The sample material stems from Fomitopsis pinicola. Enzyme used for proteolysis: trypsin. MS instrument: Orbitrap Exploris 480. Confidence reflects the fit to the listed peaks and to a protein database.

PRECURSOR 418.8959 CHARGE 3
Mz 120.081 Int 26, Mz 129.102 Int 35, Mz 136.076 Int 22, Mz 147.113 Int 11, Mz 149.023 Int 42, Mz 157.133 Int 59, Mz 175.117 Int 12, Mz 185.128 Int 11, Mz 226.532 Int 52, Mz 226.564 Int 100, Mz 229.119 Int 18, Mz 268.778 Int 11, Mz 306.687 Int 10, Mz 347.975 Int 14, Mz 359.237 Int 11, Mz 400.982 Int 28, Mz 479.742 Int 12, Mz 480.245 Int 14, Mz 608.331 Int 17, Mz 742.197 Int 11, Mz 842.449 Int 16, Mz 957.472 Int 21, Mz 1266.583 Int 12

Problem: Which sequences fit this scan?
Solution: {"ALLDAYKDAFK": "confident, 99%"}

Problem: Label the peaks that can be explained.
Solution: a2 = 157.13, y1-H2O = 129.10, immonium F = 120.08, immonium Y = 136.08, y8 = 957.47, y5 = 608.33, y7 = 842.45, y4 = 480.25, b2 = 185.13, y1 = 147.11

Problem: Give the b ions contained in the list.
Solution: b2.

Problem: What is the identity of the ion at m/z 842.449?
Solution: m/z 842.449 is y7: the last 7 residues (AYKDAFK), charge 1+.

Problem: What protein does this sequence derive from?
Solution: Dynamin protein dnm1 (FOMPIDRAFT_1026234, S8EXQ4, Fomitopsis schrenkii), residues 741 to 751.